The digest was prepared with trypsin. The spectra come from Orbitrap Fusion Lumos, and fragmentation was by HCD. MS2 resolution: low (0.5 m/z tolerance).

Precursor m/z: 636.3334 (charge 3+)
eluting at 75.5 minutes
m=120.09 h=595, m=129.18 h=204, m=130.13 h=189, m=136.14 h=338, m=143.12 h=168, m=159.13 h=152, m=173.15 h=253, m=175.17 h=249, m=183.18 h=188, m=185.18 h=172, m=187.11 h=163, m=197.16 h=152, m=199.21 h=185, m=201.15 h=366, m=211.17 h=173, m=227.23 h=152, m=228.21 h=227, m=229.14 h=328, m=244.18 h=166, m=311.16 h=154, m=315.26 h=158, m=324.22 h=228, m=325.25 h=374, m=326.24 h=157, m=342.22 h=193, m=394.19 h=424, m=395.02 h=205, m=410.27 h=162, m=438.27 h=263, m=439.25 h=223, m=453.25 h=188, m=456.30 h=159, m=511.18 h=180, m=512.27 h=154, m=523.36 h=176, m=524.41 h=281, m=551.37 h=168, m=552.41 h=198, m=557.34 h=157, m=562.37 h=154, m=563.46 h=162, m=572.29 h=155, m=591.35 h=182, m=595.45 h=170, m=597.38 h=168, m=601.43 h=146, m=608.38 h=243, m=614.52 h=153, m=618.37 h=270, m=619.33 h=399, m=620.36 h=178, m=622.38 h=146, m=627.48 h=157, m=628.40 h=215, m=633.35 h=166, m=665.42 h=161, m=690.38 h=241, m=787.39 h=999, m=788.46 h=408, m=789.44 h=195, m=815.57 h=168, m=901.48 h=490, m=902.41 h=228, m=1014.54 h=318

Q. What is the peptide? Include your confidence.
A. [Acetyl]-VSLNPVQILNPGAEEER, probability 0.99

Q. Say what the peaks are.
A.
m/z 175.17: y(1)
m/z 201.15: a(2)
m/z 211.17: b(2)-H2O
m/z 229.14: b(2)
m/z 324.22: b(3)-H2O
m/z 342.22: b(3)
m/z 394.19: y(7) 2+
m/z 438.27: b(4)-H2O or b(8)-H2O 2+
m/z 456.30: b(4)
m/z 562.37: y(4)
m/z 619.33: y(11)-H2O 2+
m/z 628.40: y(11) 2+
m/z 633.35: y(5)
m/z 690.38: y(6)
m/z 787.39: y(7)
m/z 788.46: y(7) isotope
m/z 901.48: y(8)
m/z 902.41: y(8) isotope
m/z 1014.54: y(9)

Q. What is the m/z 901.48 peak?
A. m/z 901.48 is identified as y(8), representing the last 8 residues (NPGAEEER), charge 1+.